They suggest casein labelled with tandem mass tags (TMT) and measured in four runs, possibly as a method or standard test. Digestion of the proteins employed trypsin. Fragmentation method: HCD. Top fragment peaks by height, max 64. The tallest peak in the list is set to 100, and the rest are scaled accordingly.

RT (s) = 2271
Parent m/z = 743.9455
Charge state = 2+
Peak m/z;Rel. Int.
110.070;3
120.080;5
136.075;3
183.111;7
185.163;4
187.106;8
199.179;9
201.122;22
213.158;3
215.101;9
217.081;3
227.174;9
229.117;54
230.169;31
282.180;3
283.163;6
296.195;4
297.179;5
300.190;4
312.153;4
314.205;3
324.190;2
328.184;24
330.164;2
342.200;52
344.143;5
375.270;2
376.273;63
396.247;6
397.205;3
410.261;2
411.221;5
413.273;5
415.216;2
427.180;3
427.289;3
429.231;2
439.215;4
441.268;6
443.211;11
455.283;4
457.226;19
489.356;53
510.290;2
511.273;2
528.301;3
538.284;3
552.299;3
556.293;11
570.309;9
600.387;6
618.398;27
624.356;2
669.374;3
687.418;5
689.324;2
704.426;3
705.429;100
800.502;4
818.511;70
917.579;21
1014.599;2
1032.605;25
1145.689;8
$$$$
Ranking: {"LDILDVLSEIK[+229.1629]": "high, 99%"}
Chemical formula: C65[13C]4H120N13[15N]O21
Monoisotopic mass: 1485.8857 Da
Mass error: -6.2 ppm
Intensity explained: 86%
Bond coverage: 9 of 10
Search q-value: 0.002
Residues the ladder does not order: L1-D2
Explained peaks: y1 at 376.273; y2 at 489.356; y3 at 618.398; y4 at 705.429; y5 at 818.511; y6 at 917.579; y7 at 1032.605; y8 at 1145.689; b2 at 229.117; b3 at 342.200; b4 at 455.283; b5 at 570.309; b6 at 669.374; y3-H2O at 600.387; y4-H2O at 687.418; y5-H2O at 800.502; y7-H2O at 1014.599; b3-H2O at 324.190; b5-H2O at 552.299; a2 at 201.122; a3 at 314.205; a4 at 427.289; internal VL-CO at 185.163; internal DV-CO at 187.106; internal IL-CO at 199.179; internal VL at 213.158; internal DV at 215.101; internal SE at 217.081; internal IL at 227.174; internal VLS-H2O at 282.180; internal VLS at 300.190; internal LSE-H2O at 312.153; internal LDV at 328.184; internal LSE at 330.164; internal DVLS at 415.216; internal VLSE at 429.231; internal ILDV at 441.268; internal DILD at 457.226; tag ion at 230.169